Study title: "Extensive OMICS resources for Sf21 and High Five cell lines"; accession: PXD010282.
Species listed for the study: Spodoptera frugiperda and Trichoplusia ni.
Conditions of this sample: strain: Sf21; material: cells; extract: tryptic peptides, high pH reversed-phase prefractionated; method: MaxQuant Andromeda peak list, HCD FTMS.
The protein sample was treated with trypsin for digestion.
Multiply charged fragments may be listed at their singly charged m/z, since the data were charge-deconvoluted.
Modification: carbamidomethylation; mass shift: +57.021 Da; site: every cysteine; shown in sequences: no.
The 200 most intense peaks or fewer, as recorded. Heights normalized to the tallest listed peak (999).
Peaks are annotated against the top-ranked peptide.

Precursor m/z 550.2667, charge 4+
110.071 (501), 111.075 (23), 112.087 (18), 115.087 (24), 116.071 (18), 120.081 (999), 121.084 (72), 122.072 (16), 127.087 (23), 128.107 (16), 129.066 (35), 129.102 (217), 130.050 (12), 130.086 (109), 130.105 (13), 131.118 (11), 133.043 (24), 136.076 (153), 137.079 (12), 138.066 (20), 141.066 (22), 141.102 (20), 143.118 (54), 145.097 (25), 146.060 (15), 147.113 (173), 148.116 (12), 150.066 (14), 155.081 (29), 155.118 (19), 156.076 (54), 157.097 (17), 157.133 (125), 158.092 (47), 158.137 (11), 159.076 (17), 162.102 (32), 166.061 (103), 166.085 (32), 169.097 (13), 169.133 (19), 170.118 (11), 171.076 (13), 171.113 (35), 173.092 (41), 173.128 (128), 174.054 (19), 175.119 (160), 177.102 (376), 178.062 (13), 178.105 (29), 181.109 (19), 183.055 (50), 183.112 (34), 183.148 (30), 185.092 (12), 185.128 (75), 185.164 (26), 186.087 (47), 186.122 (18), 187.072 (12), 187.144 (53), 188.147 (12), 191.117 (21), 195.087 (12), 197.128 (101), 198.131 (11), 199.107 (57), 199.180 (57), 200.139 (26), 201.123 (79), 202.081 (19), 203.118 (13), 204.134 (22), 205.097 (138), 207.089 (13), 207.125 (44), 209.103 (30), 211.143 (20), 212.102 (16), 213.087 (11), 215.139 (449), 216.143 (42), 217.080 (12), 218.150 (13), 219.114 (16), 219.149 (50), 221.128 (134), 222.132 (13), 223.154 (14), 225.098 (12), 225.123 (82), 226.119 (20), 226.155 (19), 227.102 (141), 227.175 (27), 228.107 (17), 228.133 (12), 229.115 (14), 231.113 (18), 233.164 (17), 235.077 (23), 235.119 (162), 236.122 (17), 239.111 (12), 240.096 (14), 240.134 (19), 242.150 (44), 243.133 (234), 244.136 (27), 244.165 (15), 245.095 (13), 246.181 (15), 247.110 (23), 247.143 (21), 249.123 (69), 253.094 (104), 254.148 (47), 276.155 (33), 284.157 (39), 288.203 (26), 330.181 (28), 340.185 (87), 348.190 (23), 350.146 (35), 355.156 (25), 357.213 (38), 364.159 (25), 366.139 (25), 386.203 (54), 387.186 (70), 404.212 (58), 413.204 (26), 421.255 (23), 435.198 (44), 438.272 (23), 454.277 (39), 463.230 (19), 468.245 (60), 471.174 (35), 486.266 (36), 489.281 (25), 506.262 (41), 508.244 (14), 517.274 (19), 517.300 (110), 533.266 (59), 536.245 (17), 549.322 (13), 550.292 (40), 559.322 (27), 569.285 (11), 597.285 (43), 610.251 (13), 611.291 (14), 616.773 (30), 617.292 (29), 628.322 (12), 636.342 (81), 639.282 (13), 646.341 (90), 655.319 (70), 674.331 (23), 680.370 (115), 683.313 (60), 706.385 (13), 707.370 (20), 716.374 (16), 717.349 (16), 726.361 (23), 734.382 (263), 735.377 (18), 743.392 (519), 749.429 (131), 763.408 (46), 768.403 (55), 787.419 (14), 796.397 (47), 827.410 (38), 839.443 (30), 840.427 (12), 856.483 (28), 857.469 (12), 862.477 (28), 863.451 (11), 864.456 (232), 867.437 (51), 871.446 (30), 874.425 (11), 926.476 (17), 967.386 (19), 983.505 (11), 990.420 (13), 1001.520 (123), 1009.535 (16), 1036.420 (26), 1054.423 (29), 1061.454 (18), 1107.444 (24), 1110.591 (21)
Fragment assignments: immonium H (110.071), immonium H isotope (111.075), immonium R-NH3 (112.087), immonium F (120.081), immonium F isotope (121.084), immonium C(cam) (133.043), immonium Y (136.076), immonium Y isotope (137.079), y1-NH3 (158.092), y1 (175.119), internal GGS (202.081), internal AVG (228.133), internal PSEV (413.204), y3 (421.255), b3 (435.198), y4-NH3 (533.266), b4 (536.245), y11++ (616.773), a5 (655.319), b5 (683.313), y6-H2O (716.374), y6-NH3 (717.349), y6 (734.382), a6 (768.403), b6 (796.397), a7 (839.443), b7 (867.437), y7 (871.446)
Call: YRDTFLAVGGSCHPSEVFR
Posterior probability: 90%
Formula: C97H144N28O29S; Calculated mass: 2197.0375 Da; Mass error: +0.1 ppm; Cleavages seen: 10 of 18; Order not fixed by the main ion series: Y1-D3, G9-C12, P14-E16, V17-F18